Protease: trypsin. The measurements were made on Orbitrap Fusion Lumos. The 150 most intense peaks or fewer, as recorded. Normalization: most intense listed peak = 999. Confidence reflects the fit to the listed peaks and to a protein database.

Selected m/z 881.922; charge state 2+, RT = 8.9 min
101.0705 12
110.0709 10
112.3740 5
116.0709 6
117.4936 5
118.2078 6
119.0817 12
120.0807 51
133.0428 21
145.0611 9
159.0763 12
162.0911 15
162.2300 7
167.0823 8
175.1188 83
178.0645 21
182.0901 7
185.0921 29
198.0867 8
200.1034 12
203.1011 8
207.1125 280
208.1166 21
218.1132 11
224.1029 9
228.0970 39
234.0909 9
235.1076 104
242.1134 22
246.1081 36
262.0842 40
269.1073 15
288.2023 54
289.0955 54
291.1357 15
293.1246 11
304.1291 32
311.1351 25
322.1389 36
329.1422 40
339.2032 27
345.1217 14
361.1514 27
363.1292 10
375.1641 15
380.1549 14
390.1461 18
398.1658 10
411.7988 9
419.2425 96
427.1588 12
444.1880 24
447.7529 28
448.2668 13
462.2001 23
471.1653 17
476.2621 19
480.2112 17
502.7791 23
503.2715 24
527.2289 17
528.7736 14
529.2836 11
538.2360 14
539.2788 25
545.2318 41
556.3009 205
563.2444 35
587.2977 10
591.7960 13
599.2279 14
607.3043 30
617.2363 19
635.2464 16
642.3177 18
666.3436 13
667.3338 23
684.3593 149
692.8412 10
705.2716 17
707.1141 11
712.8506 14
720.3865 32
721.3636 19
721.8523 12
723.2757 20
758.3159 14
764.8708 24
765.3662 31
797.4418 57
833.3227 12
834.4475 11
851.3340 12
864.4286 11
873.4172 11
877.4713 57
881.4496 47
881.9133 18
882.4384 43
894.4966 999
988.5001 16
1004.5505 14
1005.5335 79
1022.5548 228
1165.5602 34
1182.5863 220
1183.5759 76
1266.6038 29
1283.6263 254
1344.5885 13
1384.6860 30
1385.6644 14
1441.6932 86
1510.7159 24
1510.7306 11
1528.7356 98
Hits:
1) SFSGTTC(cam)QPIQHMLR (confidence 99%)
Molecular formula: C74H119N23O23S2
Explained intensity: 81%
Backbone bonds with an ion: 13 of 14
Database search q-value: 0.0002
Marked peaks:
101.0705 Imm-Q
110.0709 Imm-H
120.0807 Imm-F
133.0428 Imm-C(cam)
145.0611 internal SG
159.0763 internal GT
175.1188 y_1
185.0921 internal TT-H2O
203.1011 internal TT
207.1125 a_2
208.1166 a_2 M+1
228.0970 internal SGT-H2O
234.0909 internal TC(cam)-CO
235.1076 b_2
246.1081 internal SGT
262.0842 internal TC(cam)
269.1073 internal HM
288.2023 y_2
289.0955 internal C(cam)Q
304.1291 b_3-H2O
322.1389 b_3
339.2032 internal QPI
361.1514 b_4-H2O
390.1461 internal TC(cam)Q
419.2425 y_3
447.7529 y_7^2
462.2001 b_5-H2O
476.2621 internal PIQH
480.2112 b_5
503.2715 y_8-NH3^2
539.2788 y_4-NH3
556.3009 y_4
563.2444 b_6-H2O
591.7960 y_9^2
607.3043 internal PIQHM
642.3177 y_10^2
667.3338 y_5-NH3
684.3593 y_5
692.8412 y_11^2
720.3865 internal PIQHML
723.2757 b_7-H2O
764.8708 y_13^2
765.3662 y_13^2 M+1
797.4418 y_6
851.3340 b_8-H2O
877.4713 y_7-NH3
894.4966 y_7
1005.5335 y_8-NH3
1022.5548 y_8
1165.5602 y_9-NH3
1182.5863 y_9
1266.6038 y_10-NH3
1283.6263 y_10
1344.5885 b_12
1384.6860 y_11
1441.6932 y_12
1510.7306 y_13-H2O
1528.7356 y_13